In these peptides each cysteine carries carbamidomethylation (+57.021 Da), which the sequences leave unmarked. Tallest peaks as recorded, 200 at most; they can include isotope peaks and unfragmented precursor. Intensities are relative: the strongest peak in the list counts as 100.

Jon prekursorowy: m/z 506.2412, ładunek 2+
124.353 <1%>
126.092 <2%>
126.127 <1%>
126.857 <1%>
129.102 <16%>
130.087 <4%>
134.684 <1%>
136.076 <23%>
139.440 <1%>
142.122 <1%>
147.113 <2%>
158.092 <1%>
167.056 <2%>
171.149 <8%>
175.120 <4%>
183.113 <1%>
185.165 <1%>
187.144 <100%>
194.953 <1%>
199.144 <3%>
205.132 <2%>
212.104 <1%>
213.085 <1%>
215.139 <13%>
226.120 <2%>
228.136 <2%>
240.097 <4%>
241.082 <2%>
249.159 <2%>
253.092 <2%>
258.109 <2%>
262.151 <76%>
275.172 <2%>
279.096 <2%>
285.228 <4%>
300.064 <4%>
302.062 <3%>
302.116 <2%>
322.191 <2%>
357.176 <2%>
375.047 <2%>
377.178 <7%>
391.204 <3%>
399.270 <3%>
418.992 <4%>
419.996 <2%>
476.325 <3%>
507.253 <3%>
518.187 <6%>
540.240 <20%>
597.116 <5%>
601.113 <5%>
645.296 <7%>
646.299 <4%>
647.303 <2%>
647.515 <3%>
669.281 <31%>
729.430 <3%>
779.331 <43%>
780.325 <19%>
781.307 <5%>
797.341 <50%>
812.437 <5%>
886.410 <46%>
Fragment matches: y_1 +R (175.120) | y_2 +S (262.151) | y_3 +D (377.178) | y_4 +Y (540.240) | y_5 +E (669.281) | y_6 +Q (797.341) | b_2 +TL (215.139) | y_1-NH3 (158.092) | y_6-H2O (779.331) | a_2 (187.144) | int QE-H2O (240.097) | int QE (258.109) | int YD (279.096) | imm Y (136.076)
Peptide matches: {"TLQEYDSR": "99%"}
PTMs: none
Share of listed intensity explained: 64%
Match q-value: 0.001
Protein match: V-type proton ATPase catalytic subunit A (vapA, Q76NM6)
Protein positions: 548-555
Protein's organism: Plasmodium falciparum
Measured neutral mass: 1010.468 Da

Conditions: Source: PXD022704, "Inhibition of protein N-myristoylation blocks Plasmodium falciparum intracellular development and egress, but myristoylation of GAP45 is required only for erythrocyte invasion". Sample: Plasmodium falciparum 3D7. Recorded for this sample: strain: 3D7; material: schizont-stage parasites (saponin-lysed infected erythrocytes); treatment: vehicle (DMSO); time: 11 hours labelling, 34 to 45 hours post-invasion; medium: RPMI 1640 with Albumax II; extract: YnMyr-labelled proteins, neutravidin enriched. Digestion enzyme: trypsin. What were the spectra measured on? Q Exactive.